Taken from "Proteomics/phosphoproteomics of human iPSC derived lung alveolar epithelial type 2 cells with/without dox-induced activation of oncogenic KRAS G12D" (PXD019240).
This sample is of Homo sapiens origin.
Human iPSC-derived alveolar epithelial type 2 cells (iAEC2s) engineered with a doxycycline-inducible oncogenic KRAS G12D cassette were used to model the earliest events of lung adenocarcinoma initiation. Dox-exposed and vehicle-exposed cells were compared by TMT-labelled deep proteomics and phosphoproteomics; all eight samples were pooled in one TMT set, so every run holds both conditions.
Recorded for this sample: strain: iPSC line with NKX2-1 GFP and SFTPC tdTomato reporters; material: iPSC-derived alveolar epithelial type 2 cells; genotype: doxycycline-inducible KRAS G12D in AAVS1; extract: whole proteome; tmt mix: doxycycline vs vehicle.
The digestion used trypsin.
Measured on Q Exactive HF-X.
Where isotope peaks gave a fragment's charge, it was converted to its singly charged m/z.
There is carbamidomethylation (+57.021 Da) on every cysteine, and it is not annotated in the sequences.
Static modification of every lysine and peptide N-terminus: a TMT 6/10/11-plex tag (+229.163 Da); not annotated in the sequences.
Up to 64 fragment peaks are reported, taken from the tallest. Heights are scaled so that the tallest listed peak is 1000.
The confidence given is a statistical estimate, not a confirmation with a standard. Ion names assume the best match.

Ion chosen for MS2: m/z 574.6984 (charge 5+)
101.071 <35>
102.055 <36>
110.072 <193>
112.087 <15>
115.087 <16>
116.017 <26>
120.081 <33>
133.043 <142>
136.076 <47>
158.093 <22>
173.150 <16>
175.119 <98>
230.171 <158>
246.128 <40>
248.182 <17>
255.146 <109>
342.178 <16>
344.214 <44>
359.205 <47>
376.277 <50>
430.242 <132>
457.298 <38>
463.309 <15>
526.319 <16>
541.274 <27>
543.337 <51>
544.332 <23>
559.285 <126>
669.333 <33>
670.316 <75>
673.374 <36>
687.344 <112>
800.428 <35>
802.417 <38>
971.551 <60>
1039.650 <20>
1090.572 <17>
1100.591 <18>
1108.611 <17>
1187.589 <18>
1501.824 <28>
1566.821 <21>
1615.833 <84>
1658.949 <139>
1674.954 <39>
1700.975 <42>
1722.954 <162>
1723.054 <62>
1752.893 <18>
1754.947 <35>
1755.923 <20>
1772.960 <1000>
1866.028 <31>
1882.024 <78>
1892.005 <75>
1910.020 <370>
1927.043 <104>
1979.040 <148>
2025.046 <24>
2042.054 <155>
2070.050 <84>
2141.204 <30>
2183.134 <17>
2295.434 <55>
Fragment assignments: 175.12 y(1) +R; 359.21 y(3) +SP; 430.24 y(4) +A; 559.29 y(5) +E; 687.34 y(6) +Q; 800.43 y(7) +L; 344.21 b(1) +N; 457.30 b(2) +L; 544.33 b(3) +S; 673.37 b(4) +E; 802.42 b(5) +E; 1187.59 b(8) +NRD; 1772.96 b(11) +KLD; 1910.02 b(12) +H; 2070.05 b(13) +C; 2183.13 b(14) +L; 158.09 y(1)-NH3; 255.15 y(2)-NH3; 342.18 y(3)-NH3; 541.27 y(5)-H2O; 669.33 y(6)-H2O; 670.32 y(6)-NH3; 526.32 b(3)-H2O; 1754.95 b(11)-H2O; 1755.92 b(11)-NH3; 1892.01 b(12)-H2O; 1882.02 a(12); 2042.05 a(13); 101.07 Imm-Q; 102.06 Imm-E; 110.07 Imm-H; 112.09 Imm-R-NH3; 133.04 Imm-C(cam); 230.17 whole tag
Call: NLSEENRDKLDHCLQEASPR - near certain, 99%
Molecular formula: C113[13C]8H199N35[15N]2O41S; Matched intensity: 71%; Cleavages seen: 14 of 19; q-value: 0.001; From protein: GH3 domain-containing protein (GHDC, Q8N2G8); Residues whose order the peaks leave open: N6-D8, K9-D11, S18-P19